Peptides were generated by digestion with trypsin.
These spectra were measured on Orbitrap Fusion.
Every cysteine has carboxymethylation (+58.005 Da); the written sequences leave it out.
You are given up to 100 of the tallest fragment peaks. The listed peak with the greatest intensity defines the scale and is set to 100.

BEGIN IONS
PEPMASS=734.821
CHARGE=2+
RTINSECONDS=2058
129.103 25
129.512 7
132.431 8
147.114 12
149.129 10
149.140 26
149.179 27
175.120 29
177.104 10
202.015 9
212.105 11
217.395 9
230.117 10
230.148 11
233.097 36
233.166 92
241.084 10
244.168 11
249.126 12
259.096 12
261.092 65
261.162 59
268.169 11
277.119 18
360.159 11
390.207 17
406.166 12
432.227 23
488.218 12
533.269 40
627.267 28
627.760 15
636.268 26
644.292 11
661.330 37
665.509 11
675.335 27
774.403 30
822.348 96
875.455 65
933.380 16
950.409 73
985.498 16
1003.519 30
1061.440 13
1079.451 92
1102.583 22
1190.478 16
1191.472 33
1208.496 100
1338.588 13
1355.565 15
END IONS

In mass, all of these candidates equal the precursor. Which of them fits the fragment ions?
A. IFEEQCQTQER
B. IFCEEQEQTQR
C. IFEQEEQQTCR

Pick A, IFEEQCQTQER.

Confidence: near certain
Fragment annotation: 1208.496 y9; 822.348 y6; 233.166 a2; 1079.451 y8; 950.409 y7; 261.162 b2; 533.269 y4; 661.330 y5; 1191.472 y9-NH3; 175.120 y1; 432.227 y3; 277.119 internal FE; 390.207 b3; 933.380 y7-NH3; 1190.478 y9-H2O; 1355.565 y10; 1061.440 y8-H2O; 406.166 internal FEE; 259.096 internal EE; 249.126 internal FE-CO; 212.105 internal QT-H2O; 241.084 internal EE-H2O; 230.117 internal QT